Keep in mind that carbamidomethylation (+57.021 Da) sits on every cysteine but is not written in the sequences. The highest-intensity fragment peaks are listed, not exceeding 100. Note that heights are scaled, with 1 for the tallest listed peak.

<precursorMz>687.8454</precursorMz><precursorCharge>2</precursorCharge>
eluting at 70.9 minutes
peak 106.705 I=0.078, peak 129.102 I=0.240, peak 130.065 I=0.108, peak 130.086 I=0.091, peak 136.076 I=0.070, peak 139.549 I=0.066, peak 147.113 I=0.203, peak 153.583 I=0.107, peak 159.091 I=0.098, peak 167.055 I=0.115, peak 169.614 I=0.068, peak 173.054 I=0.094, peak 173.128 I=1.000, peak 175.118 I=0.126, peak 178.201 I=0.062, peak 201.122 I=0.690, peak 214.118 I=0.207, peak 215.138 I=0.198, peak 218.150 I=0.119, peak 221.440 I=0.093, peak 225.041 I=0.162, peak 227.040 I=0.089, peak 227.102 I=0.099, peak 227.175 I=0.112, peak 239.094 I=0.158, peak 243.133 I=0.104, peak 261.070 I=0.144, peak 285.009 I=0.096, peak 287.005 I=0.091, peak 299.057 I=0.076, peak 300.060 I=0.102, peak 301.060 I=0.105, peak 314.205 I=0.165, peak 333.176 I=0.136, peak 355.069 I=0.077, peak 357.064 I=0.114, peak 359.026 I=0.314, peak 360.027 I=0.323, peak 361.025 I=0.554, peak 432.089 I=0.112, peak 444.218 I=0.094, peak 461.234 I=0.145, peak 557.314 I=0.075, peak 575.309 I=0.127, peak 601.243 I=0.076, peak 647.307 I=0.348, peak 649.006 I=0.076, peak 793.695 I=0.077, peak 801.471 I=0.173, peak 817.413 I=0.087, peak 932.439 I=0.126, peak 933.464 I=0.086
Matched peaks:
y_1 147.113
y_2 218.150
y_3 333.176
y_4 461.234
y_5 647.307
y_7 817.413
y_8 932.439
b_2 201.122
b_3 314.205
y_1-H2O 129.102
y_1-NH3 130.086
a_2 173.128
immonium W 159.091
Top candidate: SLLEDAVWQDAK
Chance of being right: 99%
PTMs: none
Precursor mass error: -4.7 ppm
Matched intensity: 41%
Bonds covered: 9 of 11
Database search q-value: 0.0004
Protein: Uncharacterized protein (NITMOv2_1728, A0A0K2GB23)
Location: 436-447
Measured neutral mass: 1373.676 Da

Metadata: Species sampled: Nitrospira moscoviensis. Sample details: run type: fraction series; strain: M-1; genome: NZ_CP011801.1; material: cells; medium: NOB mineral salts medium with nitrite; setting: membrane bioreactor, steady state; extract: soluble protein fraction, high pH reversed-phase fractionated; fraction: high pH fraction 3. Enzyme used for proteolysis: trypsin. Instrument: Q Exactive.